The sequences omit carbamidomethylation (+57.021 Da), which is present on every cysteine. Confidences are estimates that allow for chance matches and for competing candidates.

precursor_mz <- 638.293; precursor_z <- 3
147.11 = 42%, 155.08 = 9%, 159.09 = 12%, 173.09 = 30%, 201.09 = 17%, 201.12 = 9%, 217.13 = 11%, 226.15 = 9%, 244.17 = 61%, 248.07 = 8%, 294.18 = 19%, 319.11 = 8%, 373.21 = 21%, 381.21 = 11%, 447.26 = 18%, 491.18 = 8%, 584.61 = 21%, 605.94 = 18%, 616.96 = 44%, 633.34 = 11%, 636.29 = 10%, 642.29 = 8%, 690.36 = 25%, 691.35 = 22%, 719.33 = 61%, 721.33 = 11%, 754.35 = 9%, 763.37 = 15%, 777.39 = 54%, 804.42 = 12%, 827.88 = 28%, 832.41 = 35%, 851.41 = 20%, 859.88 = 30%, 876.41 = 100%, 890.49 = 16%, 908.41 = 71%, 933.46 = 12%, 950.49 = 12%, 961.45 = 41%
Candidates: {"PPFERPEAEAM[+15.9949]CTSFK": 0.70}
Identified fragments:
- y1, 147.11
- y2, 294.18
- y3, 381.21
- y15³⁺, 605.94
- p-CH4SO³⁺, 616.96
- b11²⁺, 636.29
- y5, 642.29
- y14-CH4SO²⁺, 827.88
- y14²⁺, 859.88
- y15-CH4SO²⁺, 876.41
- y15²⁺, 908.41

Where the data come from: Source organism: Mus musculus. Sample details: genotype: wild type; material: platelet releasate; treatment: thrombin 0.5 U/ml; time: 5 min; sex: male. Digested with trypsin. The spectra come from Q Exactive HF, and fragmentation was by HCD.